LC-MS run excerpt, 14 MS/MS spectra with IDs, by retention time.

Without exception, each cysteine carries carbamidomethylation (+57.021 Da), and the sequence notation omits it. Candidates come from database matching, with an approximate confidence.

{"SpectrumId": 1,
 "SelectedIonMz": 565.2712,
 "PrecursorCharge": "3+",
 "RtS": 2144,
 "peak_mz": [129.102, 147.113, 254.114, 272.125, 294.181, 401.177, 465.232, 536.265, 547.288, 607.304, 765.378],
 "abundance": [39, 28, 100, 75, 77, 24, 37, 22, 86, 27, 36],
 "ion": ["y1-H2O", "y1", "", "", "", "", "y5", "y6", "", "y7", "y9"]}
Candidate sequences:
1. AVNENSASGVSAAAGSSSK 90%

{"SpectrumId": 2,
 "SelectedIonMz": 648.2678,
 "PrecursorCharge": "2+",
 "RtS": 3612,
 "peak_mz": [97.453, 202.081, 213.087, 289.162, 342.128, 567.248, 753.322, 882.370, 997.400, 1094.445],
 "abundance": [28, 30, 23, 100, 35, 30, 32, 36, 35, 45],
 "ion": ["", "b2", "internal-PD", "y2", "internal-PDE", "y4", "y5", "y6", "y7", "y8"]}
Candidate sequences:
1. SNPDEWYDNR 99%

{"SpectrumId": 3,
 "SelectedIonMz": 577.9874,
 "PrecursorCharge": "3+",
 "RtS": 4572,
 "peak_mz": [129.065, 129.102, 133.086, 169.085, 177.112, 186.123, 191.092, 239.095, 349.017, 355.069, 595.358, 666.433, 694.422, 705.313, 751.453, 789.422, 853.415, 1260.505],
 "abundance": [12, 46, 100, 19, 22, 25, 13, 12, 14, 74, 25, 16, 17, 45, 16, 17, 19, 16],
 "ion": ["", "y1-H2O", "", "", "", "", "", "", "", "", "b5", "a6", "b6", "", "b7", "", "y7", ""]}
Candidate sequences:
1. REPIVVGKPSDFM(ox)LK 90%

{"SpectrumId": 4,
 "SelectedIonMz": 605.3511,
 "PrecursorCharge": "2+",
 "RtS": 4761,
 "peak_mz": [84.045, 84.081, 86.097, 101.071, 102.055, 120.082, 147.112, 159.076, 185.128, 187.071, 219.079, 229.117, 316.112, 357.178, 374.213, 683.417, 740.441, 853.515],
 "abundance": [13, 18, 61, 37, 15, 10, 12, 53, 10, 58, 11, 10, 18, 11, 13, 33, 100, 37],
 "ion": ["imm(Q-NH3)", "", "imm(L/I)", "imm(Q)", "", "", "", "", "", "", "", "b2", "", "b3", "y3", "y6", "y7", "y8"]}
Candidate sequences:
1. LDQLGPLVQAR 99%

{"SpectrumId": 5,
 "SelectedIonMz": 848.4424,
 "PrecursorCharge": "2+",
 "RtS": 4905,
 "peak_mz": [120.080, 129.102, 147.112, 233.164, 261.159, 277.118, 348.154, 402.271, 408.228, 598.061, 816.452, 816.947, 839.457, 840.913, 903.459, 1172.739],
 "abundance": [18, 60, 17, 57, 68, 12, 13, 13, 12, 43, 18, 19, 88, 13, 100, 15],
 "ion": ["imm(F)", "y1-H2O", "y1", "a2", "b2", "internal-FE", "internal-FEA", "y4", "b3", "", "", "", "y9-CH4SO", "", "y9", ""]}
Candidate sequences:
1. LFFEAGKPGAM(ox)EAALK 90%

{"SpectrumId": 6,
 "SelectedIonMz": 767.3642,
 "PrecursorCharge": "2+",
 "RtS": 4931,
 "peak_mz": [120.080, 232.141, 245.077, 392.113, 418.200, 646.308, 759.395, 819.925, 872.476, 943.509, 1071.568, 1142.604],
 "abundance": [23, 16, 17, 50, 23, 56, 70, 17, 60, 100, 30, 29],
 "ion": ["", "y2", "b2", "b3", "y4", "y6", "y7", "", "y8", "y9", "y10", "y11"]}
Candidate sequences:
1. DEM(ox)AQALIEVGEGR 99%

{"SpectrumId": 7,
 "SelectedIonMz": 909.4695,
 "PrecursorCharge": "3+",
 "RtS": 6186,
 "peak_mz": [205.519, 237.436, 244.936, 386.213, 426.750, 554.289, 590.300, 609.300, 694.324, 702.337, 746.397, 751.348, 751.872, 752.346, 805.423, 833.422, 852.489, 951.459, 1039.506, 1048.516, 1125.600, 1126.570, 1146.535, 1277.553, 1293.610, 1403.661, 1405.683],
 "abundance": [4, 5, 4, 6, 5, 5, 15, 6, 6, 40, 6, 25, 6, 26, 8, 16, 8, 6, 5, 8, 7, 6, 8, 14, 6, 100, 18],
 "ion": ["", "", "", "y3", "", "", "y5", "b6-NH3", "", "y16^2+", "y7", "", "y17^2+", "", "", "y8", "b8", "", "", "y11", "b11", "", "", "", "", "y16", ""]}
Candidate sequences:
1. QAAQQVLIDTGVVPGGSGGSASGVGFNPR 90%

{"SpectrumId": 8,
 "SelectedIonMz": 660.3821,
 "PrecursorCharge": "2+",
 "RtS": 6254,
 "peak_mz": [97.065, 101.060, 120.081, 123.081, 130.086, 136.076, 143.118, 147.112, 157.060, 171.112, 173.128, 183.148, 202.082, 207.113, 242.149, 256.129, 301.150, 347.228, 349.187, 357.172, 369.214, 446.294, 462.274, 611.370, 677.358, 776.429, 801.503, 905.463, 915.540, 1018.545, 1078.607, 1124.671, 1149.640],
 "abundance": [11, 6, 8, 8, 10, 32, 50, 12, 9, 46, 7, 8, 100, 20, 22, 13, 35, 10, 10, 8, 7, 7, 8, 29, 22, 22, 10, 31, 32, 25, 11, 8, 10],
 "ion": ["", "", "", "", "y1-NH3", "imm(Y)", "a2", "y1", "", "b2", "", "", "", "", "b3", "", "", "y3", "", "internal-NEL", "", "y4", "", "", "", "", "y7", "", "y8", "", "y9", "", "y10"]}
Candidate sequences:
1. AVAYNELLVLSK 99%

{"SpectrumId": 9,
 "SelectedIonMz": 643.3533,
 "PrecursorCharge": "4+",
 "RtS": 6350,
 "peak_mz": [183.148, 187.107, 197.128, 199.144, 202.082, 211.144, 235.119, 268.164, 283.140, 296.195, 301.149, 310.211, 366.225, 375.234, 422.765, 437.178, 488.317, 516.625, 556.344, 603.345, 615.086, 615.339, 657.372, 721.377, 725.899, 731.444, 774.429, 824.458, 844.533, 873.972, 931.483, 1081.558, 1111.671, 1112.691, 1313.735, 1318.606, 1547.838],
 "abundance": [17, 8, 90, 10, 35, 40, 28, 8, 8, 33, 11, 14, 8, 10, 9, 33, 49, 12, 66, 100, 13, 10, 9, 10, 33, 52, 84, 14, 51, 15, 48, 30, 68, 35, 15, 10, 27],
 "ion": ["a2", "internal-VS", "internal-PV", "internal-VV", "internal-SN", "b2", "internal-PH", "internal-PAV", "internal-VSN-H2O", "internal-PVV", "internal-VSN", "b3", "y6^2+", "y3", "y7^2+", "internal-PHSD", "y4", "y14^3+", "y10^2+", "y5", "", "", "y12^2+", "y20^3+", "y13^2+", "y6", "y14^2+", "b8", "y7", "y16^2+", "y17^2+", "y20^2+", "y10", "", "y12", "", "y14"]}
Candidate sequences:
1. IPVVSNVDAQPHSDPAVIKDILSR 99%

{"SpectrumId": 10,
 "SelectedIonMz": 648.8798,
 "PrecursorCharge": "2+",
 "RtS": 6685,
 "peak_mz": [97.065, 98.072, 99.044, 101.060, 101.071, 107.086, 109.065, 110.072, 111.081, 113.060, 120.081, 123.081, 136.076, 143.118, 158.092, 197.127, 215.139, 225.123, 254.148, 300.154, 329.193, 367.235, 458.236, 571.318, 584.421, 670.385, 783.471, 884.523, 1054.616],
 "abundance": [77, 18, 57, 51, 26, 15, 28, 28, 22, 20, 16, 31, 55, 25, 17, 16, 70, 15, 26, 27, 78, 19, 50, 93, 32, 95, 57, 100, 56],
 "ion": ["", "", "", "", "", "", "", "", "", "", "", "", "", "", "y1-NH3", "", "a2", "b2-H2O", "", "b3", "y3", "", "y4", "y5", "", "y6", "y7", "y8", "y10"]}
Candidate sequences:
1. ELGLTLVIEPGR 99%

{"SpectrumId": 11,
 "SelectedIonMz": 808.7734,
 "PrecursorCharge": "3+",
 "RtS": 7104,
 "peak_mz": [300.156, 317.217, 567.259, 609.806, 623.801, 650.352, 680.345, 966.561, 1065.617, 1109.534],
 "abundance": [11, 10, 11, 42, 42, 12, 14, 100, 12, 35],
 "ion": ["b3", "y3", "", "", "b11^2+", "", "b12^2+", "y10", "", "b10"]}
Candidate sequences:
1. IADWSHITNAHLVPGPGIIDGLK 90%

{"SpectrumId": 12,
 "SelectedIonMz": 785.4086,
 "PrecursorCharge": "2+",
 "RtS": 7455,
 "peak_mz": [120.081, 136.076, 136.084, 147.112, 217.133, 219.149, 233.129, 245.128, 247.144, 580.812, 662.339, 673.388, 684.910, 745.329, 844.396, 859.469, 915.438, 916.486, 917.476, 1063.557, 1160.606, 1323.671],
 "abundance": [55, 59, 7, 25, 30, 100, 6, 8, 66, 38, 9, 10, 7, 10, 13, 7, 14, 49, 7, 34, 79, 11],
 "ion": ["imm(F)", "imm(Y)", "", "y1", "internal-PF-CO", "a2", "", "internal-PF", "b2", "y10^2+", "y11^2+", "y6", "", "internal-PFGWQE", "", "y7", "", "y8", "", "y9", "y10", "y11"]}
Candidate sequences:
1. FVYPFGWQEVAVK 99%

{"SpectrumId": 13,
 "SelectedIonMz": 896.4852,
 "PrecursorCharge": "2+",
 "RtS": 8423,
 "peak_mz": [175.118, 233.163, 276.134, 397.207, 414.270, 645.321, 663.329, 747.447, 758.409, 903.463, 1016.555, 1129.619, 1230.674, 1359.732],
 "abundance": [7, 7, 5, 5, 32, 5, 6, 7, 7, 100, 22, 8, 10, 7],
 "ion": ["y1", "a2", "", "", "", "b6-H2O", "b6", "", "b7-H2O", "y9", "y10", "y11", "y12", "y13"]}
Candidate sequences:
1. IFTAETLLPGAAGLFDR 90%

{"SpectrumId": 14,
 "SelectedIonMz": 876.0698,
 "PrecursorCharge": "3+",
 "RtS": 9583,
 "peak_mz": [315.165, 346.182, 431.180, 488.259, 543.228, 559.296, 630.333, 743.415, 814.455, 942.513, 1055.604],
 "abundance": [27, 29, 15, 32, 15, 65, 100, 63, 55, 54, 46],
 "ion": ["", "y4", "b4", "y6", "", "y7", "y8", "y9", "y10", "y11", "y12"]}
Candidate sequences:
1. DSLDYESEDDLM(ox)AALQALAAAAGGGR 90%

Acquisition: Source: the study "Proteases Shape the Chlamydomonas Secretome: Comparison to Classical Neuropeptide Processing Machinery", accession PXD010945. The sample comes from Chlamydomonas reinhardtii. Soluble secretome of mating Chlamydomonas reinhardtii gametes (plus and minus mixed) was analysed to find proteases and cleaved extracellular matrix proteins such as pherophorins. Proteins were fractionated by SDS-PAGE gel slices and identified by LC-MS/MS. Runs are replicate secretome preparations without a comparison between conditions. Sample conditions: material: soluble secretome of mating gametes; extract: SDS-PAGE gel slice, tryptic digest. Enzyme: trypsin. Instrument of acquisition: Orbitrap Fusion.